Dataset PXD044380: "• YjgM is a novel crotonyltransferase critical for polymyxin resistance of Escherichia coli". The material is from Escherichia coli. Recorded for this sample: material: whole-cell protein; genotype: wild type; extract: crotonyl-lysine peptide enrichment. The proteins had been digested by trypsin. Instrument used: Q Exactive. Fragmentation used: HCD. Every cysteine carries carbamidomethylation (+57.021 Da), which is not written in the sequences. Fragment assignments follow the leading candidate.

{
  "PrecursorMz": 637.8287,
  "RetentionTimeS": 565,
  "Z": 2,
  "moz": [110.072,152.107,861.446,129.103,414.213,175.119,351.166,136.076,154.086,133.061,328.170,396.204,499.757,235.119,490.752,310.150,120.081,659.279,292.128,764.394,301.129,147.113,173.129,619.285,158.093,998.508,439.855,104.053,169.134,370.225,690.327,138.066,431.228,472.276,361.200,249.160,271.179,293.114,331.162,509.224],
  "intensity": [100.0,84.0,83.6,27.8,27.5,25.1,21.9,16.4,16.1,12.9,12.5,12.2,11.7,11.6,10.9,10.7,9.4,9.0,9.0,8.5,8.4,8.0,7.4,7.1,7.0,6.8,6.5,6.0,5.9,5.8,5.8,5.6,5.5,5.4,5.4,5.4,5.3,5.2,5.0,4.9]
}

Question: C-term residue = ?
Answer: Arginine, written R.

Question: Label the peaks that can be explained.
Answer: {"y_1": 175.119, "y_5": 764.394, "y_6": 861.446, "y_6(2+)": 431.228, "y_7": 998.508, "y_7(2+)": 499.757, "b_3": 414.213, "y_1-NH3": 158.093, "y_7-H2O(2+)": 490.752, "b_3-H2O": 396.204, "a_2": 249.160, "HP internal": 235.119, "EY internal": 293.114, "immonium H": 110.072, "immonium Y": 136.076}

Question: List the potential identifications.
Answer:
1. YLHPTEYK[+68.0262]R (prob. 0.95)

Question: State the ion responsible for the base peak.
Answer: The signal at m/z 110.072 corresponds to immonium H, namely the immonium ion of histidine.

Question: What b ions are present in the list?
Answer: b3.

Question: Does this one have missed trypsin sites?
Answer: No site was missed.

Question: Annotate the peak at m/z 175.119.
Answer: Peak at m/z 175.119, assigned y_1: the last residue (R), charge 1+.